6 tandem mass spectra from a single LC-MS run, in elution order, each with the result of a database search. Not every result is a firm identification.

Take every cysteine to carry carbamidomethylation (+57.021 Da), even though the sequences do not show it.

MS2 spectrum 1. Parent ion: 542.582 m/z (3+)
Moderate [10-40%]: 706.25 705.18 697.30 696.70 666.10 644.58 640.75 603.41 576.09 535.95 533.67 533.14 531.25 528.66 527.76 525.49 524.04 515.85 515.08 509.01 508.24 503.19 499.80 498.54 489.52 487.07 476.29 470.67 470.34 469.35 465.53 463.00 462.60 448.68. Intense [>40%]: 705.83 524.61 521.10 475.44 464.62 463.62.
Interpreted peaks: no ion series assigned
Possible identities: unassigned

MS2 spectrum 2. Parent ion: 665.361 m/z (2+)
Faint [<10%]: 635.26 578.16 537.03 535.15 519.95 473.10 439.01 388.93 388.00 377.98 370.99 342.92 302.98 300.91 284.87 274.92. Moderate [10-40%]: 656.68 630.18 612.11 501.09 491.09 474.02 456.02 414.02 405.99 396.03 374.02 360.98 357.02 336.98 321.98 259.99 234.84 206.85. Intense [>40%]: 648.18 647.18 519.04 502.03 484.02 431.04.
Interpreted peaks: no ion series assigned
Possible identities: no reliable match

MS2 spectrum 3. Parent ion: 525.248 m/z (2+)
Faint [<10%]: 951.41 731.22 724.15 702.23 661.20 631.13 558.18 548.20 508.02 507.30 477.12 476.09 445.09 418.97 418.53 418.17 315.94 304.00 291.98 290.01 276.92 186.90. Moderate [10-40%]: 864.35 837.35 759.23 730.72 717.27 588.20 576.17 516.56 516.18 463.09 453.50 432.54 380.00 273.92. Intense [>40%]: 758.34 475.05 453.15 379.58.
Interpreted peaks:
304.00  y2+ +ER
418.97  y3+ +D
661.20  y5+ +EL
758.34  y6+ +P
379.58  y6++
453.15  y7++ +F
291.98  b3+ +GSF
631.13  b6+ +PEL
273.92  b3-H2O+
516.18  parent-H2O++
759.23  y6+ iso1
Possible identities:
#1 GSFPELDER - 0.80

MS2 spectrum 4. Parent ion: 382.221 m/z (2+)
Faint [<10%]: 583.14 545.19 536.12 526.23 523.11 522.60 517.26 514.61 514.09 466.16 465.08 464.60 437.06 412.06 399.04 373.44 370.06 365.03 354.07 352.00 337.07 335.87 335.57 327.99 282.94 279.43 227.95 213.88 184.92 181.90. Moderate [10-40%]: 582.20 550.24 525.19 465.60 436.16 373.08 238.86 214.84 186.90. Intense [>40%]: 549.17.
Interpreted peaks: no ion series assigned
Possible identities: no peptide assigned

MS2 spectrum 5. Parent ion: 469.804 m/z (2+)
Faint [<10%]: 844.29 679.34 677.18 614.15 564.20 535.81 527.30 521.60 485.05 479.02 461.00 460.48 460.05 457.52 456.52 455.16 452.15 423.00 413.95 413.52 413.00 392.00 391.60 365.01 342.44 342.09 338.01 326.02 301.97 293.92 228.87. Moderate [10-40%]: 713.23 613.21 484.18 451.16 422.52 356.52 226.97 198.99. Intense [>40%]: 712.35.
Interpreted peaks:
484.18  y4+
613.21  y5+ +E
712.35  y6+ +V
356.52  y6++
226.97  b2+ +LI
326.02  b3+ +V
455.16  b4+ +E
198.99  a2+
485.05  y4+ iso1
614.15  y5+ iso1
713.23  y6+ iso1
Possible identities:
#1 LIVEPLVR - 0.65

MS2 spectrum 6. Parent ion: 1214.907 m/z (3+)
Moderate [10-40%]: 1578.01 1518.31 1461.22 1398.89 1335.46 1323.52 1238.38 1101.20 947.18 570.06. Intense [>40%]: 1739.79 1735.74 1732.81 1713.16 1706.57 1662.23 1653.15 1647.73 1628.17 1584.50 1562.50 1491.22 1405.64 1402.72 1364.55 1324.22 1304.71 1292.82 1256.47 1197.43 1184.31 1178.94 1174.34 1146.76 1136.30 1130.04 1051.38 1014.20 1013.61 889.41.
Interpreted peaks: no ion series assigned
Possible identities: unassigned

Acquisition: Biological source: Rhizobium cf. leguminosarum. Sample conditions: material: whole cell lysate; treatment: sulfoquinovose. Proteins were digested with trypsin. Fragment spectra were generated by CID and measured on LTQ Orbitrap Elite. Fragment tolerance: 0.5 m/z.